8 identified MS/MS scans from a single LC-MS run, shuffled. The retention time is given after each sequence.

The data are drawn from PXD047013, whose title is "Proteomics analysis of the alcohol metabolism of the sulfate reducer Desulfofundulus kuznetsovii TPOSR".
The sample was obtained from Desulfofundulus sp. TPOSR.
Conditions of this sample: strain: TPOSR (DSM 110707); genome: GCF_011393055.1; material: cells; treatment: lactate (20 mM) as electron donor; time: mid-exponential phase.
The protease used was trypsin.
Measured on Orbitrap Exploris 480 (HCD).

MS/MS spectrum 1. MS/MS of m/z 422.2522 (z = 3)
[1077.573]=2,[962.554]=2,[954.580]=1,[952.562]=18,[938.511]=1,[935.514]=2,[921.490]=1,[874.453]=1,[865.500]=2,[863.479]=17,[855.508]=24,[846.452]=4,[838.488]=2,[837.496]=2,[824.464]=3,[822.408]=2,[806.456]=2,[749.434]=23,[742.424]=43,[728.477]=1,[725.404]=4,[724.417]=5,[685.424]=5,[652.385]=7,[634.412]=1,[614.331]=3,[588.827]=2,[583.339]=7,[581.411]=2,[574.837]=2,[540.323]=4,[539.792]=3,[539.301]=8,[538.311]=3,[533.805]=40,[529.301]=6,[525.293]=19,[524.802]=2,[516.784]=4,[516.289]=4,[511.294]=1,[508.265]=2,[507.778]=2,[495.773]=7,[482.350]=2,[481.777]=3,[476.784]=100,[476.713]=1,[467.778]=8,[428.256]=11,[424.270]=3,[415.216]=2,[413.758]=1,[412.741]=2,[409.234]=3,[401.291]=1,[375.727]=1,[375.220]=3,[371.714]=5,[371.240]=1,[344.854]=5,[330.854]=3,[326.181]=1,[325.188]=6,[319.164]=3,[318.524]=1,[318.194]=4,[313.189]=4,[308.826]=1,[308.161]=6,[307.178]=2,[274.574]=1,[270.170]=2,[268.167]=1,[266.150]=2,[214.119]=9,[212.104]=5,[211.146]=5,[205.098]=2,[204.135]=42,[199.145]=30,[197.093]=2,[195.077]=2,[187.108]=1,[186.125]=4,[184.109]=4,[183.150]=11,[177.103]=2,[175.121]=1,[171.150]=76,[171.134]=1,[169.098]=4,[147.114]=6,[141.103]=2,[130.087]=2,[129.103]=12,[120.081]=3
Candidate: VVNPLGRPLDGK
Chance of being right: 99%
Alternatives: nothing close
Peak assignments: 129.103: y1-H2O | 130.087: y1-NH3 | 147.114: y1 | 171.150: a2 | 183.150: int(PL-CO) | 184.109: int(NP-CO) | 186.125: y2-H2O | 187.108: y2-NH3 | 199.145: b2 | 204.135: y2 | 211.146: int(PL) | 212.104: int(NP) | 214.119: int(VN) | 268.167: int(PLG) | 313.189: b3 | 318.194: y9 3+ | 319.164: y3 | 325.188: int(NPL) | 371.714: y7 2+ | 415.216: y4-NH3 | 424.270: int(PLGR) | 428.256: y8 2+ | 467.778: y9-H2O 2+ | 476.784: y9 2+ | 511.294: y5-H2O | 524.802: y10-H2O 2+ | 525.293: y10-NH3 2+ | 529.301: y5 | 533.805: y10 2+ | 583.339: y11 2+ | 724.417: y7-H2O | 725.404: y7-NH3 | 742.424: y7 | 837.496: y8-H2O | 838.488: y8-NH3 | 855.508: y8 | 952.562: y9
tR = 20.0 min

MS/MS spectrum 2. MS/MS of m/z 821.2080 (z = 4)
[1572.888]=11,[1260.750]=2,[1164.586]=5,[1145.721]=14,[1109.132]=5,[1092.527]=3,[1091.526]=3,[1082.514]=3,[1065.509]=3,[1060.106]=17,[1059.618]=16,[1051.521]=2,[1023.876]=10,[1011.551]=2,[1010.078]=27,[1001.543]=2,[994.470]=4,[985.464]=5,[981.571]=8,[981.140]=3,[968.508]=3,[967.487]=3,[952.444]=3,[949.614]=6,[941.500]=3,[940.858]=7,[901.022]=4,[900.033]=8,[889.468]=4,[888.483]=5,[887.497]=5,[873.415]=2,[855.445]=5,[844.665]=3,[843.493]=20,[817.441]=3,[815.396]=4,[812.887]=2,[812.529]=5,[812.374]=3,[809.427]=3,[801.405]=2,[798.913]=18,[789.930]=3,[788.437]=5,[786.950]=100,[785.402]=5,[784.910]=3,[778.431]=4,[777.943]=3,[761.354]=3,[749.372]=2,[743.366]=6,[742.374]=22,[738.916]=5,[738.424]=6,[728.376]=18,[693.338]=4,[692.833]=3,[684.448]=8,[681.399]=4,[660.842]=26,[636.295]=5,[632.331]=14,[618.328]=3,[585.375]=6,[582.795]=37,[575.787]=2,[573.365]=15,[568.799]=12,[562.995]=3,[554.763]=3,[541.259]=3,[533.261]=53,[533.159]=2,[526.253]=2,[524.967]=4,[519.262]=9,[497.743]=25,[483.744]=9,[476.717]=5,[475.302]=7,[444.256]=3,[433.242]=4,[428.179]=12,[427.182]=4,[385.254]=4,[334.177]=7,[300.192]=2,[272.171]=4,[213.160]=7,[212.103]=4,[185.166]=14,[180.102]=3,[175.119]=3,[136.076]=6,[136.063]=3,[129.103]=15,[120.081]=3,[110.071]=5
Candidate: LVSYHEAGHAVVGYLLPNTDPVHKVSIIPR
Chance of being right: 99%
Alternatives: nothing close
Peak assignments: 110.071: immonium H | 136.076: immonium Y | 175.119: y1 | 185.166: a2 | 212.103: int(PN) | 213.160: b2 | 272.171: y2 | 300.192: b3 | 334.177: int(GYL) | 385.254: y3 | 428.179: int(PNTD) | 433.242: int(VGYL) | 475.302: y8 2+ | 497.743: b9 2+ | 524.967: y14 3+ | 533.261: b10 2+ | 573.365: y10 2+ | 582.795: b11 2+ | 585.375: y5 | 632.331: b12 2+ | 660.842: b13 2+ | 681.399: y12 2+ | 684.448: y6 | 738.424: y13 2+ | 742.374: b14 2+ | 777.943: y14-H2O 2+ | 778.431: y14-NH3 2+ | 786.950: y14 2+ | 798.913: b15 2+ | 812.529: y7 | 843.493: y15 2+ | 855.445: b16 2+ | 900.033: y16 2+ | 981.571: y17 2+ | 994.470: b9 | 1010.078: y18 2+ | 1023.876: y28 3+ | 1059.618: y19 2+ | 1065.509: b10 | 1109.132: y20 2+ | 1145.721: y10 | 1164.586: b11 | 1260.750: y11 | 1572.888: y14
tR = 29.4 min

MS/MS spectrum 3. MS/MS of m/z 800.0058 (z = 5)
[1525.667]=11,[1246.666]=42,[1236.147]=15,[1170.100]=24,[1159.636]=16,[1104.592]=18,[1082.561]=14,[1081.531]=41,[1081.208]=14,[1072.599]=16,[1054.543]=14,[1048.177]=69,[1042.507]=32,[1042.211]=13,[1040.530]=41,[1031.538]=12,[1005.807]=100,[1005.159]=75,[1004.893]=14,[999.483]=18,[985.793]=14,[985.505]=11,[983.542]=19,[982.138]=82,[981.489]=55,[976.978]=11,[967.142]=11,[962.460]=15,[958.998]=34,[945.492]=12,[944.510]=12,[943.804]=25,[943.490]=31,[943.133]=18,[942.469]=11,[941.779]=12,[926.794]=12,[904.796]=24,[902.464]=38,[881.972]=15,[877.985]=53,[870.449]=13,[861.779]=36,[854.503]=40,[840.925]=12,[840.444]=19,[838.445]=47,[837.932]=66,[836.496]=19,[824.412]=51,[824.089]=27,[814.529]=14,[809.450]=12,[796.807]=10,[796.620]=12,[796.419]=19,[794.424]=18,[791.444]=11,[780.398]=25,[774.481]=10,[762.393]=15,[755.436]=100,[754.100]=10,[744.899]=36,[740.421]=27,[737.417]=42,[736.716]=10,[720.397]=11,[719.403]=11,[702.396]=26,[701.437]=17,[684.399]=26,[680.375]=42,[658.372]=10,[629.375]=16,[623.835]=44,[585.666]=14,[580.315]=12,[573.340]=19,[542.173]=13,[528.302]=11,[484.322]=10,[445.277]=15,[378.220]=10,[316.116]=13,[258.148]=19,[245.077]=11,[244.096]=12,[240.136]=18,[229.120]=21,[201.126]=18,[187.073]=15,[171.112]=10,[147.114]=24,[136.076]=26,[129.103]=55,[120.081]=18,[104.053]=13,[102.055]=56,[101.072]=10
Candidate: EKLIEAAVEADDELMMKYLEGEELSSEEIKQGLQK
Chance of being right: 99%
Alternatives: nothing close
Peak assignments: 101.072: immonium Q | 102.055: a1 | 104.053: immonium M | 129.103: y1-H2O | 136.076: immonium Y | 147.114: y1 | 171.112: int(AV) | 187.073: int(AD) | 201.126: int(LS) | 229.120: int(VE) | 240.136: b2-H2O | 245.077: int(DE) | 258.148: b2 | 316.116: int(EAD) | 378.220: b7 2+ | 445.277: y4 | 484.322: b4 | 528.302: y9-NH3 2+ | 573.340: y5 | 580.315: y10 2+ | 623.835: y11 2+ | 680.375: y12 2+ | 684.399: b6 | 701.437: y6 | 736.716: y19 3+ | 737.417: b7-H2O | 744.899: y13 2+ | 755.436: b7 | 780.398: y20 3+ | 814.529: y7 | 824.089: y21 3+ | 836.496: b8-H2O | 837.932: y15 2+ | 854.503: b8 | 861.779: y22 3+ | 902.464: y16 2+ | 904.796: y23 3+ | 943.133: y24 3+ | 958.998: y17 2+ | 981.489: y25 3+ | 983.542: b9 | 1005.159: y26 3+ | 1031.538: y18-H2O 2+ | 1040.530: y18 2+ | 1048.177: y27 3+ | 1072.599: y9 | 1081.208: y28 3+ | 1104.592: y19 2+ | 1159.636: y10 | 1170.100: y20 2+ | 1246.666: y11
tR = 48.0 min

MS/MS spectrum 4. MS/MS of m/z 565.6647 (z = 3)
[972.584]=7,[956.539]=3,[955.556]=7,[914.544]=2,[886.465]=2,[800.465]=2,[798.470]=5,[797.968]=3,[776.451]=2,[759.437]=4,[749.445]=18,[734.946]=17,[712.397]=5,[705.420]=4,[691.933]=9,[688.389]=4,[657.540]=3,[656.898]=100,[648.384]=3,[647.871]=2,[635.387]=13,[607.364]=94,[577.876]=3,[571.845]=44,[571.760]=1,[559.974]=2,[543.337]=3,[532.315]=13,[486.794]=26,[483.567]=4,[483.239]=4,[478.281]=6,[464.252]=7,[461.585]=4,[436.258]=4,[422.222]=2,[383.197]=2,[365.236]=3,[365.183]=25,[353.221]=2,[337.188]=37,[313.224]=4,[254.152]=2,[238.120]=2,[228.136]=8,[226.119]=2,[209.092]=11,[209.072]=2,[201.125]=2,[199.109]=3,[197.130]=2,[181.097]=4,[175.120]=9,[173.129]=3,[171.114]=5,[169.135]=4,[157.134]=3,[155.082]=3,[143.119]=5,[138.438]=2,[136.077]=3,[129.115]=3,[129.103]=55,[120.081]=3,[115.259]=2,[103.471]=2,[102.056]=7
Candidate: EPGVVAGLPVAGAVFRR
Chance of being right: 99%
Alternatives: nothing close
Peak assignments: 102.056: a1 | 120.081: immonium F | 129.115: immonium R | 143.119: int(VA-CO) | 155.082: int(PG) | 169.135: int(PV-CO) | 171.114: int(VA) | 175.120: y1 | 197.130: int(PV) | 199.109: a2 | 209.092: b2-H2O | 228.136: int(VAG) | 254.152: int(PGV) | 353.221: int(PGVV) | 365.183: b4-H2O | 383.197: b4 | 464.252: b5-H2O | 478.281: y9-NH3 2+ | 486.794: y9 2+ | 543.337: y10 2+ | 571.845: y11 2+ | 607.364: y12 2+ | 648.384: y13-NH3 2+ | 656.898: y13 2+ | 688.389: y6-NH3 | 705.420: y6 | 734.946: y15 2+ | 759.437: y7-NH3 | 776.451: y7 | 955.556: y9-NH3 | 972.584: y9
tR = 31.5 min

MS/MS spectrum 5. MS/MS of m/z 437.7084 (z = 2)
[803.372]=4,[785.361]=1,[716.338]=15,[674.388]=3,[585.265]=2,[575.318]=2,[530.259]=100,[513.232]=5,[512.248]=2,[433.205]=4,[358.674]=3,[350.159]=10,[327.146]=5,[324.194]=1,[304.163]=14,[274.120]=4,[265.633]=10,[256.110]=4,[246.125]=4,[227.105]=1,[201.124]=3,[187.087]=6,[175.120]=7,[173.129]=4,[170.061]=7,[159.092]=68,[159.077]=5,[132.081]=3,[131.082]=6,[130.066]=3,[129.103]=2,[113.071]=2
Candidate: ASWPEER
Chance of being right: 99%
Alternatives: nothing close
Peak assignments: 131.082: a2 | 159.077: b2 | 159.092: immonium W | 175.120: y1 | 227.105: int(PE) | 246.125: int(SW-CO) | 256.110: int(SW-H2O) | 265.633: y4 2+ | 274.120: int(SW) | 304.163: y2 | 327.146: b3-H2O | 350.159: y5-NH3 2+ | 358.674: y5 2+ | 433.205: y3 | 512.248: y4-H2O | 513.232: y4-NH3 | 530.259: y4 | 716.338: y5 | 785.361: y6-H2O | 803.372: y6
tR = 15.8 min

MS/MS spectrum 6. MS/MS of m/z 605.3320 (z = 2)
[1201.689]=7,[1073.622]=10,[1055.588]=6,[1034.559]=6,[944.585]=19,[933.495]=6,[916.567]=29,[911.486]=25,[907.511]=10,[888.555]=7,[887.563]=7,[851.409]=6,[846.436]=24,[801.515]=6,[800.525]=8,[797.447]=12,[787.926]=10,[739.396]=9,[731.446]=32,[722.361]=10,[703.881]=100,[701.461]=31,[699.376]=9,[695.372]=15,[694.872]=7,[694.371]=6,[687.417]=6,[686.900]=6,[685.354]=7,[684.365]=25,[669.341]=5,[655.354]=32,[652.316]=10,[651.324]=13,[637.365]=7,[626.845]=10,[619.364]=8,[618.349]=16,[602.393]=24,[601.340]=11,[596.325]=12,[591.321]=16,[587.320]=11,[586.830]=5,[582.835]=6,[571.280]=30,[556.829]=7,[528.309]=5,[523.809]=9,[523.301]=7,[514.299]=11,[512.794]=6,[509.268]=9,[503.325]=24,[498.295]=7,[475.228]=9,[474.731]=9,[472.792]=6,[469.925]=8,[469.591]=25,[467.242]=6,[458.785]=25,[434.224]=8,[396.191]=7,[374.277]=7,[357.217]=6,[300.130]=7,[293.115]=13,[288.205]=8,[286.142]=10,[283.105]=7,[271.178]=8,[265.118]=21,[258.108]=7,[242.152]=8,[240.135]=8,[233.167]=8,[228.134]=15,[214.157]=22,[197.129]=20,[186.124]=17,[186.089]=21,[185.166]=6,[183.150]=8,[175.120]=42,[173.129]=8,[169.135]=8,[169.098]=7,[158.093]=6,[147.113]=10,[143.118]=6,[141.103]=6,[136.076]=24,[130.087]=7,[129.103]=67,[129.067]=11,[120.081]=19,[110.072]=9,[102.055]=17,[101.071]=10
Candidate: GGALNLIHQMR
Chance of being right: 99%
Alternatives: nothing close
Peak assignments: 101.071: immonium Q | 110.072: immonium H | 158.093: a3 | 175.120: y1 | 186.089: b3 | 396.191: b5-NH3 | 434.224: y3 | 509.268: b6-NH3 | 512.794: y8 2+ | 571.280: y4 | 596.325: precursor-H2O 2+ | 684.365: y5 | 797.447: y6 | 911.486: y7
Further peaks fit a co-eluting peptide: QIANNAGAEGSVVVEKVK, charge 3, m/z 605.00; its peaks: 147.113: y1 | 242.152: b2 | 374.277: y3 | 503.325: y4 | 602.393: y5 | 701.461: y6 | 800.525: y7 | 887.563: y8 | 944.585: y9 | 1073.622: y10 | 1201.689: y12
tR = 23.1 min

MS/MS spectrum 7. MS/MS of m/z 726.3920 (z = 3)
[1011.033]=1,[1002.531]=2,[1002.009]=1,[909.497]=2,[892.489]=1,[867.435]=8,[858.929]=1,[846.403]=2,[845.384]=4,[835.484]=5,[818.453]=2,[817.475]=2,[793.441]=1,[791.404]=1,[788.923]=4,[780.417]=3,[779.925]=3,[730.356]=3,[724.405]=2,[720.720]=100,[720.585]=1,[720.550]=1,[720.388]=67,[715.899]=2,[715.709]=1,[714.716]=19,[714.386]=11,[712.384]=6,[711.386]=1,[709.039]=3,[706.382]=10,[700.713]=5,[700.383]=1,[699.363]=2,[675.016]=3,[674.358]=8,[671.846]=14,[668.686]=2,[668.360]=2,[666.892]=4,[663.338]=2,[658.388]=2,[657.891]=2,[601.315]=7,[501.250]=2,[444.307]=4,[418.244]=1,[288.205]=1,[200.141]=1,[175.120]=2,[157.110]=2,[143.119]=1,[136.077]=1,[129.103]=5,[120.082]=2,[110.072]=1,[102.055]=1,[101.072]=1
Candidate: RVMVDEDRLLDYLDRIR
Chance of being right: 99%
Alternatives: nothing close
Peak assignments: 102.055: immonium E | 136.077: immonium Y | 157.110: y1-H2O | 175.120: y1 | 288.205: y2 | 418.244: y6 2+ | 444.307: y3 | 501.250: b8 2+ | 601.315: b5 | 657.891: y10-H2O 2+ | 658.388: y10-NH3 2+ | 663.338: b11-NH3 2+ | 666.892: y10 2+ | 671.846: b11 2+ | 674.358: y16 3+ | 715.899: y11-NH3 2+ | 720.388: precursor-H2O 3+ | 720.720: precursor-NH3 3+ | 724.405: y11 2+ | 730.356: b6 | 779.925: y12-H2O 2+ | 780.417: y12-NH3 2+ | 788.923: y12 2+ | 817.475: y6-H2O | 818.453: y6-NH3 | 835.484: y6 | 845.384: b7 | 858.929: b14-NH3 2+ | 867.435: b14 2+ | 1002.009: b16 2+ | 1002.531: y16-NH3 2+ | 1011.033: y16 2+
tR = 35.3 min

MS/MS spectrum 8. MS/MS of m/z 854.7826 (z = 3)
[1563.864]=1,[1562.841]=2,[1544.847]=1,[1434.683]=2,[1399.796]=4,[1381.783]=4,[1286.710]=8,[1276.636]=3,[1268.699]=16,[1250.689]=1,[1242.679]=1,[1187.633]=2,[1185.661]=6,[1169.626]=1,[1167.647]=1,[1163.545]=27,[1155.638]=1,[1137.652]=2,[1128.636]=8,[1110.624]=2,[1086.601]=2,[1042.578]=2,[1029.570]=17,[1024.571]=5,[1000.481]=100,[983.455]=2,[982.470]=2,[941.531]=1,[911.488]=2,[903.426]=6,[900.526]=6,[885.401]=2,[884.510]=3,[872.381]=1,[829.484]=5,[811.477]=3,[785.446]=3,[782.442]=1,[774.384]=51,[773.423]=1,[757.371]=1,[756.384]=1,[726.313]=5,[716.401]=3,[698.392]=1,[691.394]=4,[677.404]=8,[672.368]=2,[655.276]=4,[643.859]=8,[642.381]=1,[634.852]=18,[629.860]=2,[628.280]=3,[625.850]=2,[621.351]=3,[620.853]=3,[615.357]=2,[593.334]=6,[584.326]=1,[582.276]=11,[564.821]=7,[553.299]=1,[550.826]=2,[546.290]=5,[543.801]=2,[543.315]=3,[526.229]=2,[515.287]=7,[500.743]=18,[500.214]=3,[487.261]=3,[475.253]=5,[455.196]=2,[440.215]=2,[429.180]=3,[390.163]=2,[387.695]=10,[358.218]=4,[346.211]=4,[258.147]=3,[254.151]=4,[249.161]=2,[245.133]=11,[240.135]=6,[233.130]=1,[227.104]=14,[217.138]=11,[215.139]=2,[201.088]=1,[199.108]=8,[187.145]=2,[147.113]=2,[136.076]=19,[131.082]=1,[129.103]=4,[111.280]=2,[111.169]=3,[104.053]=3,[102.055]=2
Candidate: MLLEKTIAEVGTLYPEPMAEAQK
Chance of being right: 99%
Alternatives: nothing close
Peak assignments: 102.055: immonium E | 104.053: immonium M | 129.103: y1-H2O | 136.076: immonium Y | 147.113: y1 | 187.145: int(TI-CO) | 199.108: int(PE-CO) | 201.088: int(AE) | 215.139: int(TI) | 217.138: a2 | 227.104: int(PE) | 245.133: b2 | 258.147: y2-NH3 | 346.211: y3 | 358.218: b3 | 387.695: y7 2+ | 429.180: int(EPMA) | 455.196: int(PEPM) | 475.253: y4 | 487.261: b4 | 500.743: y9 2+ | 515.287: b9 2+ | 546.290: y5 | 564.821: b10 2+ | 582.276: y10 2+ | 584.326: b11-H2O 2+ | 593.334: b11 2+ | 615.357: b5 | 628.280: int(PMAEAQ) | 634.852: b12-H2O 2+ | 643.859: b12 2+ | 655.276: int(PEPMAE) | 691.394: b13-H2O 2+ | 698.392: b6-H2O | 716.401: b6 | 773.423: b14-NH3 2+ | 774.384: y7 | 811.477: b7-H2O | 829.484: b7 | 900.526: b8 | 903.426: y8 | 982.470: y9-H2O | 983.455: y9-NH3 | 1000.481: y9 | 1029.570: b9 | 1110.624: b10-H2O | 1128.636: b10 | 1163.545: y10 | 1167.647: b11-H2O | 1185.661: b11 | 1268.699: b12-H2O | 1276.636: y11 | 1286.710: b12 | 1381.783: b13-H2O | 1399.796: b13 | 1434.683: y13 | 1544.847: b14-H2O | 1562.841: b14
tR = 39.6 min